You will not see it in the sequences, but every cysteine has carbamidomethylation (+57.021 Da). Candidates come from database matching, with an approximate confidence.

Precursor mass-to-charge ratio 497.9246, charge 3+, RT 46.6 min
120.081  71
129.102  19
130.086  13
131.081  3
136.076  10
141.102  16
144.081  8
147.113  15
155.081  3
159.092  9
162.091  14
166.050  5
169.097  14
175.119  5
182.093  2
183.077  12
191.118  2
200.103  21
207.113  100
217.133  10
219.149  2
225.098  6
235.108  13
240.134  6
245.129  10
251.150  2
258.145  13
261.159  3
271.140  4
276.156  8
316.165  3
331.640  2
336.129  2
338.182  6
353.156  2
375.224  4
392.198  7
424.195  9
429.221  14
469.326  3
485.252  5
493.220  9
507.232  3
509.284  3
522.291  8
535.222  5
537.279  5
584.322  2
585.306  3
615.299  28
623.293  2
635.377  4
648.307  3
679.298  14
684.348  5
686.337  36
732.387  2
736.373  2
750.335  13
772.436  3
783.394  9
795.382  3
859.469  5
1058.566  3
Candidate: SFAQAQSHIFVEK
How sure: 99%
Modified residues: none
Error: +0.1 ppm
Explained intensity: 53%
Backbone bonds with an ion: 9 of 12
Observed mass: 1490.752 Da
Peak identities: imm. F (120.08), y1-H2O (129.10), y1-NH3 (130.09), y1 (147.11), internal AQ (200.10), a2 (207.11), internal SH (225.10), b2 (235.11), internal HI (251.15), y2-H2O (258.15), internal IF (261.16), internal AQA (271.14), y2 (276.16), internal SHI (338.18), internal QSH (353.16), y3 (375.22), internal AQSH (424.20), internal SHIF (485.25), y4 (522.29), y10-NH3²⁺ (585.31), y5 (635.38), y6 (772.44), y7 (859.47), y9 (1058.57)

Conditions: Proteins were subjected to digestion with trypsin. The peptides were measured on Q Exactive.